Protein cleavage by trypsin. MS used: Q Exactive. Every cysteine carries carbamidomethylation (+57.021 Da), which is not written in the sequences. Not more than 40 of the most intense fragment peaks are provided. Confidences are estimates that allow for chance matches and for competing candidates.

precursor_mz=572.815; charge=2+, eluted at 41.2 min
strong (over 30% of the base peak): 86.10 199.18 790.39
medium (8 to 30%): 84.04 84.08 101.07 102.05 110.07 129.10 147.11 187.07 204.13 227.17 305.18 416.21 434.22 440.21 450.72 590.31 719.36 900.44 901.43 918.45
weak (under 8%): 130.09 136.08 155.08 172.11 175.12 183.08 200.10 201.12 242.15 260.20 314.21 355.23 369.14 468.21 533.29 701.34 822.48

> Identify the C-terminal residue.
Lysine, i.e. K.

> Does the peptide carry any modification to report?
Nope.

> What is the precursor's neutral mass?
(m/z − 1.00728) × 2 = 1143.615 Da.

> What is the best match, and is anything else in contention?
LIQAEGVETGK (99%)

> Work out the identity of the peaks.
84.04 imm(E-18), 84.08 imm(K-17), 86.10 imm(L/I), 101.07 imm(Q), 102.05 imm(E), 129.10 y1-18, 130.09 y1-17, 147.11 y1, 172.11 int. QA-28, 187.07 int. EG, 199.18 a2, 200.10 int. QA, 204.13 y2, 227.17 b2, 242.15 int. IQ, 305.18 y3, 355.23 b3, 416.21 y4-18, 434.22 y4, 450.72 y9-18^2+, 533.29 y5, 590.31 y6, 701.34 y7-18, 719.36 y7, 790.39 y8, 900.44 y9-18, 901.43 y9-17, 918.45 y9

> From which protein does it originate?
CRY (MEDL_15451, A0A8S3QWM9), residues 666 to 676 (other genes whose proteins hold it: 1).

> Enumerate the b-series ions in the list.
b2 and b3.

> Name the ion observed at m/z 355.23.
The signal at m/z 355.23 is annotated b3: the first 3 residues (LIQ), charge 1+.